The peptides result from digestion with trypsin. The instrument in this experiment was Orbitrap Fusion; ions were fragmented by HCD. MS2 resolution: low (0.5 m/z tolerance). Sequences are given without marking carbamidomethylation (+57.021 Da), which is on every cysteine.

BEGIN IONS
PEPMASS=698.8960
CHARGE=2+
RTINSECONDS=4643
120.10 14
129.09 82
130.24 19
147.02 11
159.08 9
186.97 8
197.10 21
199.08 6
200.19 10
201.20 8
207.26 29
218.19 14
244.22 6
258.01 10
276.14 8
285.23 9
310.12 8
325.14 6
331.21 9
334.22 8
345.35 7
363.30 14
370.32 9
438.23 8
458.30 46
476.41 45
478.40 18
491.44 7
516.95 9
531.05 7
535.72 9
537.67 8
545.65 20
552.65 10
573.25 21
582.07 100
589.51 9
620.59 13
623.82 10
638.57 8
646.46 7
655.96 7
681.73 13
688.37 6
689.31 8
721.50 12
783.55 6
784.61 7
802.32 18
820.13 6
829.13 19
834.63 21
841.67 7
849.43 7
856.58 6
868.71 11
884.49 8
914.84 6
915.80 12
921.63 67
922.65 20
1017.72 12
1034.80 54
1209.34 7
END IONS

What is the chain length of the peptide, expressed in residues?
The peptide is 12 residues long.

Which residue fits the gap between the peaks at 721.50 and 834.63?
The gap comes to 113.13. The residue that fits is leucine or isoleucine (L/I), residue mass 113.08.

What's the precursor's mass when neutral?
1395.777 Da, obtained as 2 × (m/z − 1.00728).

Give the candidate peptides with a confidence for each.
SFKLSLDQFLAK (secure, 99%)

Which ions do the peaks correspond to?
582.07: y10++, 129.09: y1-H2O, 921.63: y8, 1034.80: y9, 458.30: b4-H2O, 476.41: b4, 207.26: a2, 834.63: y7, 922.65: y8 isotope, 478.40: y4, 218.19: y2, 363.30: b3, 120.10: imm(F), 721.50: y6, 1017.72: y9-NH3, 200.19: y2-H2O, 331.21: y3, 589.51: y5-NH3, 345.35: b3-H2O, 646.46: y11-H2O++

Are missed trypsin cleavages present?
The number of missed sites is 1: after K3.